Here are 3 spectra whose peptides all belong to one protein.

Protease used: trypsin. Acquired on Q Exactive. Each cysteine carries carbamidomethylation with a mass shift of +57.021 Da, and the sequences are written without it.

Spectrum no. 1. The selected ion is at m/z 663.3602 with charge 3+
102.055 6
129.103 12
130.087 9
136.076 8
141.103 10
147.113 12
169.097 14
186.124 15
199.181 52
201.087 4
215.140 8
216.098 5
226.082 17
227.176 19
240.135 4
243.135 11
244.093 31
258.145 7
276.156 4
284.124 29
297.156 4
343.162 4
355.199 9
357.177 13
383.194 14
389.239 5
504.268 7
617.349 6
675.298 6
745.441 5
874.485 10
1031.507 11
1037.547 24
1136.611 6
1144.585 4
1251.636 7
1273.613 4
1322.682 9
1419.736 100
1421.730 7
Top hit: ILENVPADVYEKLDLEK
Confidence in the match: 99%
Explained peaks:
102.055 6 E immonium
129.103 12 y_1-H2O
130.087 9 y_1-NH3
136.076 8 Y immonium
141.103 10 internal-PA-CO
147.113 12 y_1
169.097 14 internal-PA
186.124 15 unknown
199.181 52 a_2
201.087 4 unknown
215.140 8 internal-LE-CO
216.098 5 internal-EN-CO
226.082 17 internal-EN-H2O
227.176 19 b_2
240.135 4 unknown
243.135 11 internal-LE
244.093 31 internal-EN
258.145 7 y_2-H2O
276.156 4 y_2
284.124 29 internal-PAD
297.156 4 unknown
343.162 4 internal-ENV
355.199 9 unknown
357.177 13 internal-LEN
383.194 14 internal-VPAD
389.239 5 y_3
504.268 7 y_4
617.349 6 y_5
675.298 6 internal-PADVYE
745.441 5 y_6
874.485 10 y_7
1031.507 11 unknown
1037.547 24 y_8
1136.611 6 y_9
1144.585 4 unknown
1251.636 7 y_10
1273.613 4 unknown
1322.682 9 y_11
1419.736 100 y_12
1421.730 7 unknown

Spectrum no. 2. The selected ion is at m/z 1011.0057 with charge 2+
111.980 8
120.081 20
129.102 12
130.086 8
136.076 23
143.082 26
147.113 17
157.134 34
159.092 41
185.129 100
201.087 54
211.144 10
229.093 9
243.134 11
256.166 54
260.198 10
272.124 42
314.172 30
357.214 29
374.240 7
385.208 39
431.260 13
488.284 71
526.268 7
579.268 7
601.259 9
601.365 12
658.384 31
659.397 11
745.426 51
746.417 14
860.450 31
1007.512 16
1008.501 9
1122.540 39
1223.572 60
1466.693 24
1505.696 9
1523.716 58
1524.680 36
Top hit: LAAELGGWTDFDSGLGGNLK
Confidence in the match: 99%
Explained peaks:
111.980 8 unknown
120.081 20 F immonium
129.102 12 y_1-H2O
130.086 8 y_1-NH3
136.076 23 unknown
143.082 26 internal-AA
147.113 17 y_1
157.134 34 a_2
159.092 41 W immonium
185.129 100 b_2
201.087 54 internal-AE
211.144 10 unknown
229.093 9 internal-GGN
243.134 11 internal-EL
256.166 54 b_3
260.198 10 y_2
272.124 42 internal-AAE
314.172 30 internal-AEL
357.214 29 y_3-NH3
374.240 7 y_3
385.208 39 b_4
431.260 13 y_4
488.284 71 y_5
526.268 7 unknown
579.268 7 unknown
601.259 9 unknown
601.365 12 y_6
658.384 31 y_7
659.397 11 unknown
745.426 51 y_8
746.417 14 unknown
860.450 31 y_9
1007.512 16 y_10
1008.501 9 unknown
1122.540 39 y_11
1223.572 60 y_12
1466.693 24 y_14
1505.696 9 y_15-H2O
1523.716 58 y_15
1524.680 36 unknown

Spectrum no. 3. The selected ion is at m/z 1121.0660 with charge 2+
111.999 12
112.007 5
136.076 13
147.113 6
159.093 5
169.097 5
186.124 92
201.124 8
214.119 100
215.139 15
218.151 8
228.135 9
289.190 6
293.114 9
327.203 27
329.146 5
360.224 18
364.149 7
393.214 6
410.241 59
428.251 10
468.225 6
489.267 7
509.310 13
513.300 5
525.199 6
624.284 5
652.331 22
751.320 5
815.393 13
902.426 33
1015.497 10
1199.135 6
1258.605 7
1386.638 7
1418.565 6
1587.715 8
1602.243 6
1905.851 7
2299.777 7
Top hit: NVLTVQAEQGWISYYEAAAK
Confidence in the match: 99%
Explained peaks:
111.999 12 unknown
112.007 5 unknown
136.076 13 Y immonium
147.113 6 y_1
159.093 5 W immonium
169.097 5 unknown
186.124 92 a_2
201.124 8 y_2-NH3
214.119 100 b_2
215.139 15 internal-LT
218.151 8 y_2
228.135 9 internal-VQ
289.190 6 y_3
293.114 9 internal-YE
327.203 27 b_3
329.146 5 internal-QAE
360.224 18 y_4
364.149 7 internal-YEA
393.214 6 unknown
410.241 59 b_4-H2O
428.251 10 b_4
468.225 6 unknown
489.267 7 y_5
509.310 13 b_5-H2O
513.300 5 unknown
525.199 6 unknown
624.284 5 unknown
652.331 22 y_6
751.320 5 unknown
815.393 13 y_7
902.426 33 y_8
1015.497 10 unknown
1199.135 6 unknown
1258.605 7 y_11
1386.638 7 unknown
1418.565 6 unknown
1587.715 8 unknown
1602.243 6 unknown
1905.851 7 unknown
2299.777 7 unknown

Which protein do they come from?
Family 1 extracellular solute-binding protein (TPE_2451, S5ZWW4, Treponema pedis).

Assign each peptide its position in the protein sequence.
NVLTVQAEQGWISYYEAAAK (36-55), LAAELGGWTDFDSGLGGNLK (118-137), ILENVPADVYEKLDLEK (353-369).

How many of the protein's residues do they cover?
Coverage = 57/436 residues = 13%.